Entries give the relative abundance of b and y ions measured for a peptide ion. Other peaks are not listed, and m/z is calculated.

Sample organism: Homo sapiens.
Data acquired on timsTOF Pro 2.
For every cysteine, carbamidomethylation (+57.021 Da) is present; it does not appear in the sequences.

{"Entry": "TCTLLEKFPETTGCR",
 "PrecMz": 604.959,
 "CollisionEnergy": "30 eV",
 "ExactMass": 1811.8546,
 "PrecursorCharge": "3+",
 "productMz": [262.09, 363.13, 392.17, 410.68, 476.22, 484.22, 493.22, 548.27, 589.30, 594.27, 660.83, 669.33, 711.35, 723.31, 725.87, 739.86, 776.40, 820.36, 967.43, 993.51, 1095.53, 1224.57, 1337.65],
 "abundance": [18, 38, 55, 61, 57, 50, 72, 84, 15, 100, 54, 50, 18, 27, 28, 35, 64, 89, 65, 42, 16, 16, 18],
 "annotation": ["b2", "b3", "y3", "y7^2", "b4", "y8^2", "y4", "y9^2", "b5", "y5", "b11^2", "y11^2", "b12^2", "y6", "y12^2", "b13^2", "y13^2", "y7", "y8", "b8", "y9", "y10", "y11"]}

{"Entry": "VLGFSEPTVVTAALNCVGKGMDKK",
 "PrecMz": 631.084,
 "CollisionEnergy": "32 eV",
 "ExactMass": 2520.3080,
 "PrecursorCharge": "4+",
 "productMz": [390.23, 417.25, 511.76, 568.78, 578.30, 625.32, 633.32, 660.84, 696.36, 730.38, 746.88, 763.41, 796.42, 831.42, 862.48, 1022.51, 1053.04, 1136.56, 1249.64],
 "abundance": [50, 35, 76, 39, 27, 49, 15, 71, 76, 67, 100, 13, 26, 15, 26, 60, 82, 29, 12],
 "annotation": ["y3", "b4", "y9^2", "y10^2", "y5", "y11^2", "b6", "y12^2", "y13^2", "b7", "y14^2", "y7", "y15^2", "b8", "y8", "y9", "y20^2", "y10", "y11"]}

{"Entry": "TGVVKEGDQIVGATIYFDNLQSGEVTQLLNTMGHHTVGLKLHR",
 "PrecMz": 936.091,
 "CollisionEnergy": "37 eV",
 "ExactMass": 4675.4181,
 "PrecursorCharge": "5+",
 "productMz": [357.21, 425.26, 457.73, 514.27, 530.82, 553.36, 563.81, 592.32, 599.35, 614.35, 627.84, 627.86, 671.37, 678.36, 723.46, 734.90, 786.40, 800.93, 857.47, 914.01, 914.46, 923.58, 947.48, 1027.54, 1028.57, 1061.05, 1078.10, 1126.61, 1142.62, 1171.13, 1183.63, 1197.70, 1214.65, 1254.67, 1254.72, 1278.68, 1335.22, 1355.72, 1392.24, 1449.75, 1468.80, 1523.29],
 "abundance": [47, 64, 62, 55, 45, 29, 84, 92, 41, 12, 29, 13, 56, 29, 29, 63, 14, 48, 16, 31, 58, 37, 100, 44, 31, 12, 37, 48, 79, 13, 24, 47, 65, 26, 33, 12, 12, 12, 12, 56, 38, 30],
 "annotation": ["b4", "y3", "b9^2", "b10^2", "y9^2", "y4", "b11^2", "b12^2", "y10^2", "b6", "b13^2", "y11^2", "b7", "b14^2", "y6", "b15^2", "b8", "y14^2", "y15^2", "y16^2", "b9", "y8", "b18^2", "b10", "y18^2", "b20^2", "y19^2", "b11", "y20^2", "y21^2", "b12", "y10", "y22^2", "b13", "y11", "y23^2", "y24^2", "b14", "y25^2", "y26^2", "b15", "y27^2"]}

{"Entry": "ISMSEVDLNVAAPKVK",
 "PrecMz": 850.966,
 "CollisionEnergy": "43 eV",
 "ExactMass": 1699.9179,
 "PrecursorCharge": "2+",
 "productMz": [246.18, 374.28, 471.33, 542.37, 548.24, 613.40, 647.31, 712.47, 762.33, 826.51, 939.60, 1054.63, 1088.53, 1153.69, 1282.74, 1369.77, 1587.84],
 "abundance": [15, 51, 89, 100, 78, 52, 14, 75, 33, 18, 14, 70, 30, 75, 15, 30, 14],
 "annotation": ["y2", "y3", "y4", "y5", "b5", "y6", "b6", "y7", "b7", "y8", "y9", "y10", "b10", "y11", "y12", "y13", "y15"]}

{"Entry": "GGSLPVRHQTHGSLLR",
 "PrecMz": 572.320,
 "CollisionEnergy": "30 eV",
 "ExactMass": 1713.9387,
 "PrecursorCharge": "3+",
 "productMz": [288.20, 341.70, 392.23, 466.76, 488.32, 517.28, 524.79, 545.34, 585.81, 602.84, 614.32, 652.37, 667.39, 682.40, 700.90, 714.38, 757.44, 783.45, 800.96, 829.47, 911.51, 932.51, 1033.55, 1048.56],
 "abundance": [21, 21, 18, 40, 24, 5, 11, 61, 14, 27, 21, 61, 20, 26, 100, 18, 27, 26, 12, 21, 10, 4, 9, 23],
 "annotation": ["y2", "y6^2", "y7^2", "b9^2", "y4", "b10^2", "y9^2", "y5", "b11^2", "y10^2", "b12^2", "y11^2", "b7", "y6", "y12^2", "b14^2", "y13^2", "y7", "y14^2", "y15^2", "y8", "b9", "b10", "y9"]}

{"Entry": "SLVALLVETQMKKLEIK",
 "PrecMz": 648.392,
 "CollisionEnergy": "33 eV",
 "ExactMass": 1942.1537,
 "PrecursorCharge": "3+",
 "productMz": [201.12, 260.20, 300.19, 389.24, 559.83, 624.36, 657.38, 673.89, 730.43, 758.51, 786.97, 822.49, 872.03, 889.55, 1017.61, 1118.66, 1247.70, 1346.77],
 "abundance": [25, 86, 65, 11, 21, 41, 44, 93, 100, 11, 27, 52, 67, 23, 36, 23, 21, 11],
 "annotation": ["b2", "y2", "b3", "y3", "y9^2", "y10^2", "b12^2", "y11^2", "y12^2", "y6", "y13^2", "y14^2", "y15^2", "y7", "y8", "y9", "y10", "y11"]}